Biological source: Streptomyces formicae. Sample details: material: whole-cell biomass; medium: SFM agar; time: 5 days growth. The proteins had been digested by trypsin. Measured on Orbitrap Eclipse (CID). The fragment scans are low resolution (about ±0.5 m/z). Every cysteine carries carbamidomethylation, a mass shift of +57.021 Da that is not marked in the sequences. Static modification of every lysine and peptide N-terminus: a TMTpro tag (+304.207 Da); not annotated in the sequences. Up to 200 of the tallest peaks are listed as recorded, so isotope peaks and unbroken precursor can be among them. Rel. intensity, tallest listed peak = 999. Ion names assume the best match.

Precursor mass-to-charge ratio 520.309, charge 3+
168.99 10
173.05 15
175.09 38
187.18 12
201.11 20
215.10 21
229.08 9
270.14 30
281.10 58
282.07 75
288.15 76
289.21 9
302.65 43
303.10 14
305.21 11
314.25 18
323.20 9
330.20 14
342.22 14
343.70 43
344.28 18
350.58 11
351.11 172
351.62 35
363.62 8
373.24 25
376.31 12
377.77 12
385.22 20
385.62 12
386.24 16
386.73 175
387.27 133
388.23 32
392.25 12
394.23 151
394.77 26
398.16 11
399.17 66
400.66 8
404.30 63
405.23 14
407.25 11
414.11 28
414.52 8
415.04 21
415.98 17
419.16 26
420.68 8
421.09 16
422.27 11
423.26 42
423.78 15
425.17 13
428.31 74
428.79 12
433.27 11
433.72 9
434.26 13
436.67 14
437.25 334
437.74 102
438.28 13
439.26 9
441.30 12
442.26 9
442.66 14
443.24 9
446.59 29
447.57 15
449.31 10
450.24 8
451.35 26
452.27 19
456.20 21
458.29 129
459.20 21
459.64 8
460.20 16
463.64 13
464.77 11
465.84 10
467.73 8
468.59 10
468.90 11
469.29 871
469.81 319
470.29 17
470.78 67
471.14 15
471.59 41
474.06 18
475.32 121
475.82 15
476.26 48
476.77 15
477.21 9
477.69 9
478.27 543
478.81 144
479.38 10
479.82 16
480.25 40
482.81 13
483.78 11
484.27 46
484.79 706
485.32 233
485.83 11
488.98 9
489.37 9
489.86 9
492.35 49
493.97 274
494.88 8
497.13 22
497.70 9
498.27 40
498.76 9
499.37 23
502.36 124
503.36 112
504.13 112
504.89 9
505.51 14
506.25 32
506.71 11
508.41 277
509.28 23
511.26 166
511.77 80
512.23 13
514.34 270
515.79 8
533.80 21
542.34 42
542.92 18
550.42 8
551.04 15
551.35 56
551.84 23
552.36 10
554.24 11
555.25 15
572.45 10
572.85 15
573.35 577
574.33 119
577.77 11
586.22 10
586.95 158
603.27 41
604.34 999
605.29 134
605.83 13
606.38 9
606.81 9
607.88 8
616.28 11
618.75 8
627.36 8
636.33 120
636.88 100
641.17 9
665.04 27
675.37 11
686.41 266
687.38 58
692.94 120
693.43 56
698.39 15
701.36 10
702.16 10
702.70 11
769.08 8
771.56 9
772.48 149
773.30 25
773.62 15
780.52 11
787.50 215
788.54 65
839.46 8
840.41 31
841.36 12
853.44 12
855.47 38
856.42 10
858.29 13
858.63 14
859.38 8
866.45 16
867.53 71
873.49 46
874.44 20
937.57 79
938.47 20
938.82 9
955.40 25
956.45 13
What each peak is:
175.09,y1
288.15,y2
343.70,y6++
386.73,b5++
387.27,y3
388.23,y3 M+1
394.23,y7++
404.30,b1
405.23,b1 M+1
437.25,b6++
458.29,y4
459.20,y4 M+1
469.29,y9-H2O++
475.32,b2
478.27,y9++
484.79,b7-H2O++
493.97,b7++
514.34,precursor-H2O+++
551.35,b8++
573.35,y5
574.33,y5 M+1
586.95,b9++
604.34,b3
605.29,b3 M+1
636.33,b10++
686.41,y6
687.38,y6 M+1
692.94,b11++
772.48,b5
773.30,b5 M+1
787.50,y7
788.54,y7 M+1
855.47,b6-H2O
856.42,b6-H2O M+1
873.49,b6
874.44,b6 M+1
Sequence: VAEPATIDAVLR (prob. 99%)
Modifications: only the fixed ones
Chemical formula: C63[13C]7H120N16[15N]2O21
Calculated monoisotopic mass: 1557.9051 Da
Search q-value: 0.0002
Source protein: 3-hydroxyacyl-CoA dehydrogenase PaaC (KY5_4117, A0A291QCF9)
Protein positions: 212-223
Protein's organism: Streptomyces formicae
Observed mass: 1557.905 Da
Stretches of unproven order: P4-A5